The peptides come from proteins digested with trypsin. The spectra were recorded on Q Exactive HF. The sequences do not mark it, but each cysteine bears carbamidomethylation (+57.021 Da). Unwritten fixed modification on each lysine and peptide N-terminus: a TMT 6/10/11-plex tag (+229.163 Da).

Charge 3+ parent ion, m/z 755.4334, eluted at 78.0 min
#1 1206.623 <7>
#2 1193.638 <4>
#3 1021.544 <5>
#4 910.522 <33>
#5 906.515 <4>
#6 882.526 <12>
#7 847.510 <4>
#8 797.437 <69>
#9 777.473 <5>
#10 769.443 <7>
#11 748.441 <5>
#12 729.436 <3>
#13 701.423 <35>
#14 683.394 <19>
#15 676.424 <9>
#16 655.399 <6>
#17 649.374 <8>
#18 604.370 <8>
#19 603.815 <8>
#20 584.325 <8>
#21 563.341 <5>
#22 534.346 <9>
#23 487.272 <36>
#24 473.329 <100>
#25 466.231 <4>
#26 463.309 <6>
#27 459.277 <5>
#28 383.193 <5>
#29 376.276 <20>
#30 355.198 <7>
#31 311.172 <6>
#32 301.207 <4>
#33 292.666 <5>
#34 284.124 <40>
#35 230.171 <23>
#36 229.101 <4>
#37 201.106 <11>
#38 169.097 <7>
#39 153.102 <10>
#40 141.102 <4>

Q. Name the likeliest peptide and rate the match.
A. AGEPVNIPADVTGLPMPK
Confidence: high

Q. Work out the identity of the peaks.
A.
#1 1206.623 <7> [none]
#2 1193.638 <4> [b10]
#3 1021.544 <5> [none]
#4 910.522 <33> [b7]
#5 906.515 <4> [none]
#6 882.526 <12> [a7]
#7 847.510 <4> [none]
#8 797.437 <69> [b6]
#9 777.473 <5> [none]
#10 769.443 <7> [a6]
#11 748.441 <5> [none]
#12 729.436 <3> [none]
#13 701.423 <35> [y4]
#14 683.394 <19> [b5]
#15 676.424 <9> [none]
#16 655.399 <6> [a5]
#17 649.374 <8> [none]
#18 604.370 <8> [y3]
#19 603.815 <8> [none]
#20 584.325 <8> [b4]
#21 563.341 <5> [none]
#22 534.346 <9> [none]
#23 487.272 <36> [b3]
#24 473.329 <100> [y2]
#25 466.231 <4> [none]
#26 463.309 <6> [none]
#27 459.277 <5> [a3]
#28 383.193 <5> [GEPV internal]
#29 376.276 <20> [y1]
#30 355.198 <7> [none]
#31 311.172 <6> [PVN internal]
#32 301.207 <4> [b1]
#33 292.666 <5> [none]
#34 284.124 <40> [GEP internal]
#35 230.171 <23> [tag ion]
#36 229.101 <4> [PM internal]
#37 201.106 <11> [PM-28 internal]
#38 169.097 <7> [PA internal]
#39 153.102 <10> [none]
#40 141.102 <4> [PA-28 internal]

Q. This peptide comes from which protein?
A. Titin (Ttn, A2ASS6), residues 17201 to 17218.